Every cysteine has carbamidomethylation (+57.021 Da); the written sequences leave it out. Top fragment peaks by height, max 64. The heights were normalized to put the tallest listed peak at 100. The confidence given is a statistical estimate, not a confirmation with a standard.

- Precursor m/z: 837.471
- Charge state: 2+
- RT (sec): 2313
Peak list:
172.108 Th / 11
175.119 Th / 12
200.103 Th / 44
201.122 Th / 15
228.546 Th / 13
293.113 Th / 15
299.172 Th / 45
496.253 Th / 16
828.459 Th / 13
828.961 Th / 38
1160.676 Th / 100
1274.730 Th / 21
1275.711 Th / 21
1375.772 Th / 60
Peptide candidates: {"QAVTNPTNTLFAIKR": 0.90}
Formula: C74H124N22O22 | Share of listed intensity explained: 89% | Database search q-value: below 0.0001 | Measured neutral mass: 1672.927 Da | Residues whose order the peaks leave open: Q1-A2, P6-K14
Fragment ions:
172.108 → a2+
175.119 → y1+
200.103 → b2+
201.122 → int. VT
299.172 → b3+
496.253 → b5-H2O+
828.459 → precursor-H2O++
828.961 → precursor-NH3++
1160.676 → y10+
1274.730 → y11+
1375.772 → y12+

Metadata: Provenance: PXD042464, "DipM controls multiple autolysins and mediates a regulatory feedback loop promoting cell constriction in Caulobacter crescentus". The sample was prepared from Caulobacter vibrioides. Sample conditions: strain: NA1000 derivative; material: cells; extract: anti-FLAG co-immunoprecipitation after formaldehyde crosslinking. Digestion: trypsin. MS2 spectra: HCD, acquired on Q Exactive Plus.